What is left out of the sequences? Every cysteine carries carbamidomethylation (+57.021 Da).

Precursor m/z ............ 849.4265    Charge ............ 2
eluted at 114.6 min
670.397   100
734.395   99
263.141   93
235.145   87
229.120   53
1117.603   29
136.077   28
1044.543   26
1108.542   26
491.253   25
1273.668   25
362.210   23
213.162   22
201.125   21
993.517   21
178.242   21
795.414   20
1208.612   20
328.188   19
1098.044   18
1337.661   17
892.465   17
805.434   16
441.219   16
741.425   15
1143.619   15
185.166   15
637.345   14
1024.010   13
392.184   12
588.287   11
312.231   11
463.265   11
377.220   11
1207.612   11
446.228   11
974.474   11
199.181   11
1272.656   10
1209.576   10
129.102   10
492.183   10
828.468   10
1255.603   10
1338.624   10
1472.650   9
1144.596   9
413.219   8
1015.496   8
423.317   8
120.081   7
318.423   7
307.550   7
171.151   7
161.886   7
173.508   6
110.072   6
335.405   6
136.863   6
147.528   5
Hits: {"YVVEVDTSAPPM[+15.9949]VFK": "secure"}
Chemical formula: C78H120N16O24S; Theoretical neutral mass: 1696.8382 Da; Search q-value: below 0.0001; Protein match: Ubiquitin carboxyl-terminal hydrolase 14 (usp-14, Q17361); Organism: Caenorhabditis elegans; Stretches of unproven order: Y1-V2, P11-K15
Fragment assignments: 120.08 (imm. F), 129.10 (y1-H2O), 136.08 (imm. Y), 235.15 (a2), 263.14 (b2), 328.19 (internal-VVE), 362.21 (b3), 441.22 (internal-PPM[+15.9949]V), 491.25 (b4), 588.29 (internal-PPM[+15.9949]VF), 637.35 (y5), 670.40 (y6-CH4SO), 734.40 (y6), 805.43 (y7), 828.47 (y8-CH4SO), 892.47 (y8), 993.52 (y9), 1044.54 (y10-CH4SO), 1108.54 (y10), 1143.62 (y11-CH4SO), 1207.61 (y11), 1272.66 (y12-CH4SO)

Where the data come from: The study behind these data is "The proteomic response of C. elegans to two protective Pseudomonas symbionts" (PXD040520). The biological material was derived from Caenorhabditis elegans. Sample conditions: material: whole body; genotype: wild type; treatment: Pseudomonas lurida MYb11; time: 12 h post L4 (young adult); medium: peptone-free medium plates. Digestion enzyme: trypsin. These are HCD spectra acquired on Orbitrap Fusion Lumos.